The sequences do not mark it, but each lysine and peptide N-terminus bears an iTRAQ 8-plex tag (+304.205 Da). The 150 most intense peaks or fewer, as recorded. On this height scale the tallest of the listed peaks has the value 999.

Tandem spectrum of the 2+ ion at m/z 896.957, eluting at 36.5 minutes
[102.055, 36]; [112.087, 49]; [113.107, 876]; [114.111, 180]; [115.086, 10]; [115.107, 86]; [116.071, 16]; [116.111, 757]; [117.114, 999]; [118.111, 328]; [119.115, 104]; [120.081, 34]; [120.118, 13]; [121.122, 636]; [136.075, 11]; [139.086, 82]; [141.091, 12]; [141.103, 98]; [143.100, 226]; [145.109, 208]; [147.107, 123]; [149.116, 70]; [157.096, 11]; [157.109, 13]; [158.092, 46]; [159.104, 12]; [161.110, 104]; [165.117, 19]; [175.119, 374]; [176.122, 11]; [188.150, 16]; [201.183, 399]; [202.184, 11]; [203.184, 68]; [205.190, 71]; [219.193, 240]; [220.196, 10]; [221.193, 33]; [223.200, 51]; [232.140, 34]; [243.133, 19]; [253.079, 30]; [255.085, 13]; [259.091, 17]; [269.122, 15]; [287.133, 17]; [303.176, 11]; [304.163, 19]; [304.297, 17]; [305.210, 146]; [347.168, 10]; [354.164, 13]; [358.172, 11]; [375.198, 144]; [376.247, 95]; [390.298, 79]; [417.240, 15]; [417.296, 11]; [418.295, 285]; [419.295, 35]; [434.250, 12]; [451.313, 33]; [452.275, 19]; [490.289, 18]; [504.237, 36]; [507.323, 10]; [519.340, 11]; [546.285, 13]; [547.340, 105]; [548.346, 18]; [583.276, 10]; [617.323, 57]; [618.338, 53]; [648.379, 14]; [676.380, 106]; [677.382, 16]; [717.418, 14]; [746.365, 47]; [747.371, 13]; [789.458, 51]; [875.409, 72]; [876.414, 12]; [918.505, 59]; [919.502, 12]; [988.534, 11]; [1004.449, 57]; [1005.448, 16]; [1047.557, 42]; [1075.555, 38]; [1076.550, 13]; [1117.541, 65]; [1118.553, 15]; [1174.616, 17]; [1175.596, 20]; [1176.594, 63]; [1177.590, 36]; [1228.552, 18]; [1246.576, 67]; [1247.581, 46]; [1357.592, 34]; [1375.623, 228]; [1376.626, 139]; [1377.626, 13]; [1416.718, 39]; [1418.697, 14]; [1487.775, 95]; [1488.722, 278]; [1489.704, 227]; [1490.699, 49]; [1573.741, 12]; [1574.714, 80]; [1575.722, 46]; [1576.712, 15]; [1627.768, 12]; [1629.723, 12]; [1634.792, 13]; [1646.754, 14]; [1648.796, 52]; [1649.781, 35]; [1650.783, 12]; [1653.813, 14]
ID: IEELEEEIEAER
Estimated confidence: more likely than not, 70%
Alternative assignments: IEELEEELEAER (less likely, 30%)
Mass alone cannot separate the I and L versions.
Observed mass: 1791.899 Da
Annotation (best match): 102.06: immonium E | 112.09: immonium R-NH3 | 113.11: reporter | 114.11: reporter | 115.11: reporter | 116.11: reporter | 117.11: reporter | 118.11: reporter | 119.12: reporter | 120.12: reporter | 121.12: reporter | 157.11: y1-H2O | 158.09: y1-NH3 | 175.12: y1 | 176.12: y1 isotope | 287.13: y2-NH3 | 304.16: y2 | 305.21: intact tag | 358.17: y3-NH3 | 375.20: y3 | 390.30: a1 | 418.30: b1 | 419.30: b1 isotope | 504.24: y4 | 519.34: a2 | 547.34: b2 | 548.35: b2 isotope | 617.32: y5 | 648.38: a3 | 676.38: b3 | 677.38: b3 isotope | 746.37: y6 | 747.37: y6 isotope | 789.46: b4 | 875.41: y7 | 876.41: y7 isotope | 918.51: b5 | 919.50: b5 isotope | 1004.45: y8 | 1005.45: y8 isotope | 1047.56: b6 | 1117.54: y9 | 1118.55: y9 isotope | 1176.59: b7 | 1177.59: b7 isotope | 1228.55: y10-H2O | 1246.58: y10 | 1247.58: y10 isotope | 1357.59: y11-H2O | 1375.62: y11 | 1376.63: y11 isotope | 1377.63: y11 2nd isotope

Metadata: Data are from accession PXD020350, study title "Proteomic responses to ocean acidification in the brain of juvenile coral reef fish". The specimen is from Acanthochromis polyacanthus. The sample: material: whole brain; time: juvenile, 5 weeks old; extract: protein, tryptic peptides, SCX fractionated; mixed channels: control and elevated CO2 (short-term, long-term, inter-generational) for sensitive and tolerant parental phenotypes. The protease here was trypsin. The measurements were made on Q Exactive HF.